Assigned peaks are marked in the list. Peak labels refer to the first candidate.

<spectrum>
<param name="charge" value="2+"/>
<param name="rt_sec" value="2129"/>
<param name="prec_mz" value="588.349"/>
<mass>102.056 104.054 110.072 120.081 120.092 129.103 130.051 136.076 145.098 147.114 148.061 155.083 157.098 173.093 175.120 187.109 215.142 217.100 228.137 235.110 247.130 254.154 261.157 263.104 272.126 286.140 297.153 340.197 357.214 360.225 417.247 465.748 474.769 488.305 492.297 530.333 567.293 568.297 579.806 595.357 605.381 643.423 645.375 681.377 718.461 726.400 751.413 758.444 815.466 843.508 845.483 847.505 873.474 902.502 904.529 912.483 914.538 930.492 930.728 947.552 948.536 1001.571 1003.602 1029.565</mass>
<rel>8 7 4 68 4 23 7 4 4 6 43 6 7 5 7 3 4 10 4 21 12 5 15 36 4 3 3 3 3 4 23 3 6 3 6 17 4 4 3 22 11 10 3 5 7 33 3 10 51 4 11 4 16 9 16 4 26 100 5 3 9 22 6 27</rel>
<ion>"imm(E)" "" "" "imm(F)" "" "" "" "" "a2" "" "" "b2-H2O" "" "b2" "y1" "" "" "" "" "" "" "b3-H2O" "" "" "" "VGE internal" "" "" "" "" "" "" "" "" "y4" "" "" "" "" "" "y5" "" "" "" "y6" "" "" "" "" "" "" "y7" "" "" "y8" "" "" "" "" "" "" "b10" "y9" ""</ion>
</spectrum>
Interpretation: ATVGEILFLGR (prob. 99%)
Modifications: none
Theoretical neutral mass: 1174.6710 Da
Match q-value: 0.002
Stretches of unproven order: A1-T2, F8-G10
Likely interfering peptide: FDVGDILGVGGK, 2+, precursor 588.82. Ions: y1 147.114, y3 261.157, b2 263.104, y4 360.225, y5 417.247, y6 530.333, y8 758.444, y9 815.466, y10 914.538, y11 1029.565

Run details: organism=Acididesulfobacillus acetoxydans. Sample details: strain: DSM 29876; material: cells; medium: anoxic basal medium with glycerol and yeast extract; time: mid-exponential phase; treatment: nitrate as electron acceptor (20 mM nitrate). The protein sample was treated with trypsin for digestion. Fragmentation was carried out by HCD, with Orbitrap Exploris 480 as the instrument.